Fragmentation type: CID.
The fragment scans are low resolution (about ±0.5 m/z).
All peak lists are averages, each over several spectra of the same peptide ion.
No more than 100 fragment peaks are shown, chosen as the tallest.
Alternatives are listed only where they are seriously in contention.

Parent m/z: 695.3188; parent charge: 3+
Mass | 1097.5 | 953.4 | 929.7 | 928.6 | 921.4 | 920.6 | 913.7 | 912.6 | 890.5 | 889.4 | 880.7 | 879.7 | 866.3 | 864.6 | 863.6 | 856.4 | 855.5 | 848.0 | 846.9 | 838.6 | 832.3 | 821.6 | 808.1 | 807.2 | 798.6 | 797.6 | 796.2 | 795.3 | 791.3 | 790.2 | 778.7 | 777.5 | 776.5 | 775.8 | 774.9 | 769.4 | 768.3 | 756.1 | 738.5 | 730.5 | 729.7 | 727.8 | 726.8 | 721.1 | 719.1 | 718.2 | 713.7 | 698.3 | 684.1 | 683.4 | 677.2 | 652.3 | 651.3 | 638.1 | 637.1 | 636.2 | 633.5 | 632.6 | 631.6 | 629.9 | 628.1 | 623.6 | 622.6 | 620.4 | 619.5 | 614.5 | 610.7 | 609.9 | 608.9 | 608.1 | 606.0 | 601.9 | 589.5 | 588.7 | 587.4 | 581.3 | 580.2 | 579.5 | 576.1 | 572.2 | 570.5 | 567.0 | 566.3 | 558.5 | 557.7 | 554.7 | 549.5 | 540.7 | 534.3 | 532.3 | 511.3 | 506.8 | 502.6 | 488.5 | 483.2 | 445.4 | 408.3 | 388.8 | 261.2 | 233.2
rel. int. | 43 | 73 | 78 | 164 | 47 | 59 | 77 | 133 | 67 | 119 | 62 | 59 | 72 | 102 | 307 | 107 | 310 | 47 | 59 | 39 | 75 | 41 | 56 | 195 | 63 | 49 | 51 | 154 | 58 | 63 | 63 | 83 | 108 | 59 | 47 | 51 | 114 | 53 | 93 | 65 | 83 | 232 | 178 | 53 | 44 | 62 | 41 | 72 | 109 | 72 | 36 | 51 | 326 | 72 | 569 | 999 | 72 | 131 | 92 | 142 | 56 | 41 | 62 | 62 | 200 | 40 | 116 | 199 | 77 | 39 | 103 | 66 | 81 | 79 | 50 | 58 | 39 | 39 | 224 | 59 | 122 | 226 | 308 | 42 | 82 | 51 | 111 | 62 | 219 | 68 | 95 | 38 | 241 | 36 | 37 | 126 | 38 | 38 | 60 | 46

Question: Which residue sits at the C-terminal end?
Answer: Lysine, i.e. K.

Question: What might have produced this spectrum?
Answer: FILHQHINQSAYGS(ph)NM(ox)K, probability 99%

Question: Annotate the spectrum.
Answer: y3 = 408.3, y6 = 795.3, y7 = 866.3, y8 = 953.4, y15 2+ = 912.6, b2 = 261.2, b4 = 511.3, b6 = 776.5, b7 = 889.4, b7 2+ = 445.4, b8 2+ = 502.6, b9 2+ = 566.3, b10 2+ = 609.9, b12 2+ = 726.8, y5-H3PO4 = 534.3, y7-H3PO4 = 768.3, y10-H3PO4 = 1097.5, y10-H3PO4 2+ = 549.5, y10-H2O 2+ = 589.5, y11-H3PO4 2+ = 606.0, y13-H3PO4 2+ = 738.5, y14-H3PO4 2+ = 807.2, y15-H3PO4 2+ = 863.6, b14-H3PO4 2+ = 790.2, a2 = 233.2, y14 2+ or y8-H3PO4 = 855.5, y7-H3PO4 M+1 = 769.4, y6 M+1 = 796.2, b7 M+1 = 890.5

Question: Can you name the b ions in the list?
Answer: b2, b4, b6, b7, b8, b9, b10 and b12.

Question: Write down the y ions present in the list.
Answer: y3, y6, y7, y8 and y15.

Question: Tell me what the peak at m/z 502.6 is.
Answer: The ion observed at m/z 502.6 is b8 2+. It represents the first 8 residues (FILHQHIN), charge 2+.